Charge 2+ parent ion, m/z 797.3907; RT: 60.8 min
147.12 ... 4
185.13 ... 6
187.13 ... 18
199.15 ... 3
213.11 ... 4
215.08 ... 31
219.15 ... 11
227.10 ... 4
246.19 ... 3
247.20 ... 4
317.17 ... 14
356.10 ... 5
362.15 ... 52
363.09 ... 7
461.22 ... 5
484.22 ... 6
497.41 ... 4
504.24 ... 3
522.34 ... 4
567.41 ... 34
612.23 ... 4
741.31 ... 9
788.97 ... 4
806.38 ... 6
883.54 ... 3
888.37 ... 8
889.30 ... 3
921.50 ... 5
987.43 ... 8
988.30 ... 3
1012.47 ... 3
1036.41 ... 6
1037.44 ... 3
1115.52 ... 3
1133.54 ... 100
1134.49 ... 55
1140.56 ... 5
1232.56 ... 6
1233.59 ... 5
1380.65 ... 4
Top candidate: DVFVPDDK(+27.99)QEFVK
P(correct): 0.90
Also possible: n/a
Formula: C73H108N16O24; Precursor mass error: -3.4 ppm; Cleavages seen: 9 of 12; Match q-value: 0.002; From protein: Myosin-7 (MYH7, P12883)
Annotation:
ion	m/z
y1+	147.12
y2+	246.19
y4+	522.34
y6+	806.38
y7+	921.50
y8+	1036.41
y9+	1133.54
y9++	567.41
y10+	1232.56
b2+	215.08
b3+	362.15
b4+	461.22
y4-H2O+	504.24
y9-H2O+	1115.52
a2+	187.13
b3+ isotope	363.09
y8+ isotope	1037.44
y9+ isotope	1134.49
y10+ isotope	1233.59

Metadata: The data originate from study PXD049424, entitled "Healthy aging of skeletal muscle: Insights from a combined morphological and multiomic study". Origin (species): Homo sapiens. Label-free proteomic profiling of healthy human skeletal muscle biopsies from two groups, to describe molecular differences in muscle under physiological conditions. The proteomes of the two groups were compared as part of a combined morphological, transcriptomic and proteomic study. Sample conditions: material: skeletal muscle biopsy; clinical group: healthy (no neuromuscular disorder); extract: whole tissue protein lysate, tryptic digest. The peptides result from digestion with trypsin. Measured on Orbitrap Fusion Lumos (HCD). Fragments were measured at unit resolution, so match them within 0.5 m/z.